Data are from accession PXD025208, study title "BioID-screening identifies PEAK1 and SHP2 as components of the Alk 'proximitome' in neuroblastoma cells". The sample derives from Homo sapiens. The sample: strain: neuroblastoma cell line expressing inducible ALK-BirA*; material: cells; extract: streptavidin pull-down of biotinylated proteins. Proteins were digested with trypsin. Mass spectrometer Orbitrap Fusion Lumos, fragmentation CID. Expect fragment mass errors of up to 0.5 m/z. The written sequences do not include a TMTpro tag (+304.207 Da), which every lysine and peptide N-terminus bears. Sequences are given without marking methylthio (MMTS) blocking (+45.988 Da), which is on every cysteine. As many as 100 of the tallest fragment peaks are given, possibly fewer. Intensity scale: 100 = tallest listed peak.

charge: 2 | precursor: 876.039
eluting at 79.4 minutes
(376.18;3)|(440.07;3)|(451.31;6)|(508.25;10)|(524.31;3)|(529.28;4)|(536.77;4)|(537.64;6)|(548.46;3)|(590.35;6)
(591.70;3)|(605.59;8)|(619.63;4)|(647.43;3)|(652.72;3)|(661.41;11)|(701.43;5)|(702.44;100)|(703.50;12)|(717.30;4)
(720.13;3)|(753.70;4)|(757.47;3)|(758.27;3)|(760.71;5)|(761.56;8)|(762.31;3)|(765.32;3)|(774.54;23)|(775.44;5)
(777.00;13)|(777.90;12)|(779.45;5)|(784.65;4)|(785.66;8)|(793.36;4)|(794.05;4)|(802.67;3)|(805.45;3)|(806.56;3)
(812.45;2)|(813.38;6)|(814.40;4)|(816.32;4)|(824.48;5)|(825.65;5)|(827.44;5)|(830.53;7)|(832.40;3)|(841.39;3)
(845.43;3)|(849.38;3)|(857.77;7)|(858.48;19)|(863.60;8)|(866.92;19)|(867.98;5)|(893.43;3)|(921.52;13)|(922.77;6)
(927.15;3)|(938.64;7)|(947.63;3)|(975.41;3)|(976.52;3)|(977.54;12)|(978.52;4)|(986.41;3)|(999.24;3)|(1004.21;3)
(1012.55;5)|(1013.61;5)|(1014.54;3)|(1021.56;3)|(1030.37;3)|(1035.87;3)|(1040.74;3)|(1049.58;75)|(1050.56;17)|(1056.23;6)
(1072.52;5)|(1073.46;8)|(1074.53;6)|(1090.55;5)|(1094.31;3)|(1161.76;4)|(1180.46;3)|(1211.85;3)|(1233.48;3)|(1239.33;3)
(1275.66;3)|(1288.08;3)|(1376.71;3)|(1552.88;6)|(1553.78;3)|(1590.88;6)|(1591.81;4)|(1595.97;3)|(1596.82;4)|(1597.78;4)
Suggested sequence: ATLAIFQPPGK
Certainty: 0.99
Runners-up: none
Elemental formula: C70[13C]14H137N15[15N]4O20; Monoisotopic mass: 1750.0638 Da; Matched intensity: 48%; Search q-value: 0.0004; Protein match: Voltage-dependent calcium channel beta subunit-associated regulatory protein (CBARP, Q8N350); Protein's organism: Homo sapiens; Observed mass: 1750.063 Da
Explained peaks:
y4+	702.44
b7+	1049.58
b5+	774.54
precursor-H2O++	866.92
b7+ 13C	1050.56
b6+	921.52
y6+	977.54
y4+ 13C	703.50
b4+	661.41
y2+	508.25
y5+	830.53
y1+	451.31
b3+	590.35
b5+ 13C	775.44
y7+	1090.55
y6+ 13C	978.52
y8+	1161.76
b1+	376.18